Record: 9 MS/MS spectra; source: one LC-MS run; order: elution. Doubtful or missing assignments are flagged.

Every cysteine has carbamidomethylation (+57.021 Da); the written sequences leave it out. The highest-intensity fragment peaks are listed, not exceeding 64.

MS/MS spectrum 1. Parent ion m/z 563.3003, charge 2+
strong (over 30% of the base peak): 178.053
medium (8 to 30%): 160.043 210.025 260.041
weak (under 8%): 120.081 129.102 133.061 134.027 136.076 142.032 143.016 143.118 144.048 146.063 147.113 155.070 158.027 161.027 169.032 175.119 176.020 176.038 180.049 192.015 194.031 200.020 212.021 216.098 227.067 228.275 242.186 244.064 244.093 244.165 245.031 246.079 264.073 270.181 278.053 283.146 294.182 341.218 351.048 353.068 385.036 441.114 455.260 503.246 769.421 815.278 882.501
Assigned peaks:
m/z 129.10: y1-H2O
m/z 147.11: y1
m/z 216.10: a2
m/z 227.07: b2-NH3
m/z 244.09: b2
m/z 244.17: y2
m/z 341.22: y3
m/z 455.26: y4
m/z 769.42: y7
m/z 882.50: y8
Suggested sequence: DQLSQVNPPK
Estimated probability: 0.90
Runners-up: n/a

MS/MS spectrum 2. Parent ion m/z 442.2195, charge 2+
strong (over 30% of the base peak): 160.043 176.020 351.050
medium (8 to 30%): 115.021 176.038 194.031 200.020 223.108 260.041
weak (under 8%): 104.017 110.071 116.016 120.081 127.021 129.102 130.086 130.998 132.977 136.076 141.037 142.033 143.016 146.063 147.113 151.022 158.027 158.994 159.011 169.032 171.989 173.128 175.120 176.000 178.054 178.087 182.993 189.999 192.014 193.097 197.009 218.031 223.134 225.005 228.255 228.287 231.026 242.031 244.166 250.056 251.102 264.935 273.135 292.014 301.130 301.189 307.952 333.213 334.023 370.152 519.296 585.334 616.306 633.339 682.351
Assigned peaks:
m/z 129.10: y1-H2O
m/z 130.09: y1-NH3
m/z 136.08: immonium Y
m/z 147.11: y1
m/z 223.11: a2
m/z 251.10: b2
m/z 333.21: y3
m/z 519.30: y4
m/z 616.31: y5-NH3
m/z 633.34: y5
Suggested sequence: SYNWSVK
Estimated probability: 0.90
Runners-up: n/a

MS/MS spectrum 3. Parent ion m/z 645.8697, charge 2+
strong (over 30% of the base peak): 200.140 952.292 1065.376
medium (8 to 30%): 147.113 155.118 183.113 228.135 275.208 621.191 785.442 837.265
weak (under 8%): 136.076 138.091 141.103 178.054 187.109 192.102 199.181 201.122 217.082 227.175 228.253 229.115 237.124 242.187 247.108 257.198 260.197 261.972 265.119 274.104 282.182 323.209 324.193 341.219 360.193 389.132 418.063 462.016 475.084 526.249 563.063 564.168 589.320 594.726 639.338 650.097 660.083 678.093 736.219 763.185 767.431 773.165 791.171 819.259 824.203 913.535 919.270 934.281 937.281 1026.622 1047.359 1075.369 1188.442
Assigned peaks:
m/z 136.08: immonium Y
m/z 147.11: y1
m/z 237.12: a2
m/z 242.19: y2-H2O
m/z 247.11: b2-H2O
m/z 260.20: y2
m/z 265.12: b2
m/z 360.19: b3-H2O
m/z 589.32: y5
m/z 767.43: y7-H2O
m/z 785.44: y7
m/z 913.54: y8
m/z 1026.62: y9
Suggested sequence: YTLKPVAEELK
Estimated probability: 0.90
Runners-up: n/a

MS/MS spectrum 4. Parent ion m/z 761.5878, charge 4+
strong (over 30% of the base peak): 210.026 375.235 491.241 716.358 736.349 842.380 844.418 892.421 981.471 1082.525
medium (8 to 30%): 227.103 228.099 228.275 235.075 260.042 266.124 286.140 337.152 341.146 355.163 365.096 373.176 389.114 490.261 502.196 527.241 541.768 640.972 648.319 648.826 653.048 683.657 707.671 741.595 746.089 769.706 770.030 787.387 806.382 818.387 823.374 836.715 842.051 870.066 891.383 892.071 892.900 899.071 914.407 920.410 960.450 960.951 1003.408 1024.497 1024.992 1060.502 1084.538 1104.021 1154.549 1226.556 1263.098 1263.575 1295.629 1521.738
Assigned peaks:
m/z 227.10: int PE
m/z 235.08: int SM(ox)
m/z 266.12: int GAH
m/z 286.14: b3
m/z 341.15: int NPE
m/z 355.16: b4-H2O
m/z 365.10: int M(ox)GC
m/z 373.18: b4
m/z 375.24: y3
m/z 490.26: y4
m/z 491.24: y9^2+
m/z 502.20: b5-H2O
m/z 541.77: y10^2+
m/z 648.32: y12^2+
m/z 648.83: y12^2+ M+1
m/z 716.36: y6
m/z 769.71: y22^3+
m/z 787.39: y7
m/z 818.39: y15^2+
m/z 842.05: y24^3+
m/z 844.42: y8
m/z 960.45: y17^2+
m/z 960.95: y17^2+ M+1
m/z 981.47: y9
m/z 1024.50: y19^2+
m/z 1082.53: y10
m/z 1295.63: y12
m/z 1521.74: y14
Suggested sequence: GDLSM(ox)GCTSAGAHFNPENVTHGAPEDTVR
Estimated probability: 0.99
Runners-up: n/a

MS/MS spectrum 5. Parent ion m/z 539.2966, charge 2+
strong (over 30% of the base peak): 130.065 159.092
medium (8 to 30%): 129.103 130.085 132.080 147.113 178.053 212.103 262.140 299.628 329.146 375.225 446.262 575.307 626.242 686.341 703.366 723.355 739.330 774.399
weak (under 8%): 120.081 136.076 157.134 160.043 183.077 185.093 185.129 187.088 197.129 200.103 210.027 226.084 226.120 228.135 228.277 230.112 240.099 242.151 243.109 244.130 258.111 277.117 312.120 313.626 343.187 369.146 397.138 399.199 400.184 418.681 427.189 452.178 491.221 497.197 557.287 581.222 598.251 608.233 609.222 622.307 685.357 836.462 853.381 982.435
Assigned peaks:
m/z 120.08: immonium F
m/z 136.08: immonium Y
m/z 242.15: b3
m/z 622.31: y4
m/z 723.36: y5
Suggested sequence: GALLTFHYR
Estimated probability: 0.70
Runners-up: n/a

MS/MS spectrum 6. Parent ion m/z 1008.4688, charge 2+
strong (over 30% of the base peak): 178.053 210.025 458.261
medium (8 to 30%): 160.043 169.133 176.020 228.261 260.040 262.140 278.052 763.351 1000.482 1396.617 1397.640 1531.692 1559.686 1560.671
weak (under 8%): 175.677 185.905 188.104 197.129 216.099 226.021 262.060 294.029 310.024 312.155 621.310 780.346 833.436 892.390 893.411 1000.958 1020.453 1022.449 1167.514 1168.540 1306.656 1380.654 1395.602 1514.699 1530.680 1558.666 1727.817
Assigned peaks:
m/z 262.14: y2
m/z 458.26: y4
m/z 621.31: y5
m/z 763.35: b6
m/z 892.39: b7
m/z 1020.45: b8
m/z 1167.51: b9
m/z 1395.60: b11
m/z 1530.68: a12
m/z 1558.67: b12
Suggested sequence: RAECFVEQFNNYPVDK
Estimated probability: 0.90
Runners-up: n/a

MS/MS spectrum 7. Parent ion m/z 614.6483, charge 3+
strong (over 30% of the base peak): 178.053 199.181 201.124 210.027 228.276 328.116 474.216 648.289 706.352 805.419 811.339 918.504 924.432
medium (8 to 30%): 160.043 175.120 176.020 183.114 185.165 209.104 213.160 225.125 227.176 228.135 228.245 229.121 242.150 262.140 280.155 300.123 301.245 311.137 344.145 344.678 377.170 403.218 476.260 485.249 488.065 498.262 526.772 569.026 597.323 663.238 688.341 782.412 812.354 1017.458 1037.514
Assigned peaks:
m/z 185.17: int VI-CO
m/z 199.18: int II-CO
m/z 201.12: int EV-CO
m/z 209.10: b2
m/z 213.16: int VI
m/z 227.18: int II
m/z 229.12: int EV
m/z 262.14: y2
m/z 280.16: b6-H2O^2+
m/z 328.12: int PDD
m/z 344.68: b7-H2O^2+
m/z 377.17: y3
m/z 403.22: b8^2+
m/z 474.22: y4
m/z 476.26: b5
m/z 597.32: int PGLTEV
m/z 648.29: y6
m/z 688.34: b7-H2O
m/z 706.35: b7
m/z 805.42: b8
m/z 811.34: y7
m/z 918.50: b9
m/z 924.43: y8
m/z 1037.51: y9
Suggested sequence: HAPGLTEVIIYSSPDDK
Estimated probability: 0.99
Runners-up: n/a

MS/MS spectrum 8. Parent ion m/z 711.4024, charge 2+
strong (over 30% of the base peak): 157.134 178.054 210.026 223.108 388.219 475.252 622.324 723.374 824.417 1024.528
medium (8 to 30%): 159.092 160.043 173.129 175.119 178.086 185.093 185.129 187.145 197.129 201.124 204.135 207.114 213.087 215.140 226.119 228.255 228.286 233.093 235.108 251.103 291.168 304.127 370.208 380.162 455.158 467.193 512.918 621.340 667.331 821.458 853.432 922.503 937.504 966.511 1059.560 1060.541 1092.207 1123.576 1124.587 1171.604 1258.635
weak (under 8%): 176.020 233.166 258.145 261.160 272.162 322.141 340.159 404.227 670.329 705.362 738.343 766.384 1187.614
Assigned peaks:
m/z 157.13: a2
m/z 185.13: b2
m/z 475.25: y8-NH3^2+
m/z 667.33: y5
m/z 853.43: y7
m/z 966.51: y8
m/z 1124.59: y10
Suggested sequence: AILGTLSVEEVYK
Estimated probability: 0.90
Runners-up: n/a

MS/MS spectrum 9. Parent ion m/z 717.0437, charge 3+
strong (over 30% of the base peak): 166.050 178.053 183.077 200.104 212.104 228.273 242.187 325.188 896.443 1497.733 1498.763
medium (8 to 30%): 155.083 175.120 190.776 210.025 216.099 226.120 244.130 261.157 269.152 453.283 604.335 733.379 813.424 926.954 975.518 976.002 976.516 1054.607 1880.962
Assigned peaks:
m/z 183.08: b2-NH3
m/z 200.10: b2
m/z 212.10: int PN
m/z 226.12: int QP
m/z 242.19: int LK
m/z 244.13: y2-NH3
m/z 261.16: y2
m/z 325.19: int PNL
m/z 453.28: int PNLK
m/z 604.34: y5
m/z 733.38: y6
m/z 813.42: y13^2+
m/z 896.44: y7
m/z 975.52: y16^2+
m/z 1497.73: y12
Suggested sequence: AQPNLKPLLDYYETELNK
Estimated probability: 0.90
Runners-up: n/a

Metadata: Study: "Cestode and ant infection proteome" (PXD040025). Sample organism: Temnothorax nylanderi. Haemolymph in ammonium bicarbonate, reduced (DTT), alkylated (iodoacetamide), LysC/trypsin digested, C18 StageTip; nanoLC 50 cm C18, 90 min gradient, Orbitrap Exploris 480 Top20 DDA with HCD. The proteins were cleaved with trypsin. The peptide ions were fragmented by HCD.